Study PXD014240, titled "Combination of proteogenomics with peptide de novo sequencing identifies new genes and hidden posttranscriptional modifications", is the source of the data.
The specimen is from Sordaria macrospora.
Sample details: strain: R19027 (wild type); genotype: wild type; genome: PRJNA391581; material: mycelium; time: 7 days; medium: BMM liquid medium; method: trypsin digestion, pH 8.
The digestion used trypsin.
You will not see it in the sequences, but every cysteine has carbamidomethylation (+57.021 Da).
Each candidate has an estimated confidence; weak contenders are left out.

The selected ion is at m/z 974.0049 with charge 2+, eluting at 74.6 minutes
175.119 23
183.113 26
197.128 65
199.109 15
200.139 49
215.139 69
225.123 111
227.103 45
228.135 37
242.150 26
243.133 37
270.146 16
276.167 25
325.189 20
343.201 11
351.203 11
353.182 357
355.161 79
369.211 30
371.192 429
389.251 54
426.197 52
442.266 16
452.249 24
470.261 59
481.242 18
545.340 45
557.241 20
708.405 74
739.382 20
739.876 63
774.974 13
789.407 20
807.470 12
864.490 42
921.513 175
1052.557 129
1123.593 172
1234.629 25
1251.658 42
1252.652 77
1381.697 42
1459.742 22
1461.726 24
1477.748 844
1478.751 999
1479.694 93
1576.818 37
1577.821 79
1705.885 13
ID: EIQVPEQAMGGVYGVLTR (prob. 99%)
Modifications: none
Chemical formula: C85H139N23O27S
Mass error: +1.1 ppm
Explained intensity: 89%
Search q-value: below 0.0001
Species: Sordaria macrospora
Precursor neutral mass: 1945.995 Da
Peptide ends: one end was not made by the enzyme
Interpreted peaks: 1478.751 [y(14) isotope], 1477.748 [y(14)], 371.192 [b(3)], 353.182 [b(3)-H2O], 921.513 [y(9)], 1123.593 [y(11)], 1052.557 [y(10)], 225.123 [b(2)-H2O], 355.161 [int PEQ], 708.405 [y(6)], 215.139 [a(2)], 197.128 [int VP], 470.261 [b(4)], 389.251 [y(3)], 426.197 [int PEQA], 200.139 [int QV-CO], 227.103 [int PE], 545.340 [y(5)], 864.490 [y(8)], 1251.658 [y(12)], 243.133 [b(2)], 1576.818 [y(15)], 228.135 [int QV], 242.150 [int IQ], 276.167 [y(2)], 1234.629 [y(12)-NH3], 452.249 [b(4)-H2O], 175.119 [y(1)], 1459.742 [y(14)-H2O], 739.382 [y(14) 2+], 325.189 [int QVP], 557.241 [int PEQAM], 442.266 [a(4)], 199.109 [int PE-CO], 807.470 [y(7)], 343.201 [a(3)]